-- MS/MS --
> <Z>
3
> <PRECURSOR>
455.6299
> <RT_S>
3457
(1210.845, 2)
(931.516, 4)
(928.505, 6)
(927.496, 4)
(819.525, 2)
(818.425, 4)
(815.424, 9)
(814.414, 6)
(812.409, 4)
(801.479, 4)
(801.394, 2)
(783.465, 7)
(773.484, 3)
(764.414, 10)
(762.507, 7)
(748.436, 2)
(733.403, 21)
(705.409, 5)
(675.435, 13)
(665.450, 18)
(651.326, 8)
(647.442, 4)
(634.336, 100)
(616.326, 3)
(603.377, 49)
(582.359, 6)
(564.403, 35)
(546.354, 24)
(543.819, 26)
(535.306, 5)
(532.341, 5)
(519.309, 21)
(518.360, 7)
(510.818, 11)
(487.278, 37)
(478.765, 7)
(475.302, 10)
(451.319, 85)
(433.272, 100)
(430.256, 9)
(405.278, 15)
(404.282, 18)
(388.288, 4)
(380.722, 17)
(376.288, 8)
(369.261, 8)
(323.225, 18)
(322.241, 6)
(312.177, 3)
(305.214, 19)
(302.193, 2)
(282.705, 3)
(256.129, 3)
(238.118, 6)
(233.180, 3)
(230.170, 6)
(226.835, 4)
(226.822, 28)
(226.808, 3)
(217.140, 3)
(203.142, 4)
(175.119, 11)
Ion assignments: y1 451.32; y2 564.40; y2²⁺ 282.71; y3 665.45; y4 762.51; y5 819.53; b1 433.27; b2 546.35; b3 603.38; b5 801.48; y3-H2O 647.44; b5-H2O 783.47; a1 405.28; a2 518.36; a5 773.48; internal GPT-H2O 238.12; internal GPT 256.13; cleaved tag 305.21
Hits:
1) (+304.21)-QIGPTLK(+304.21) - almost certain, 99%
Modified residues: a TMTpro tag on the N-terminus and a TMTpro tag on K7 | Chemical formula: C50[13C]14H111N11[15N]4O16 | Error: -0.4 ppm | Explained intensity: 44% | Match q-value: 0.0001 | Order not fixed by the main ion series: none

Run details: Enzyme: trypsin. Mass spectrometer: Orbitrap Fusion Lumos.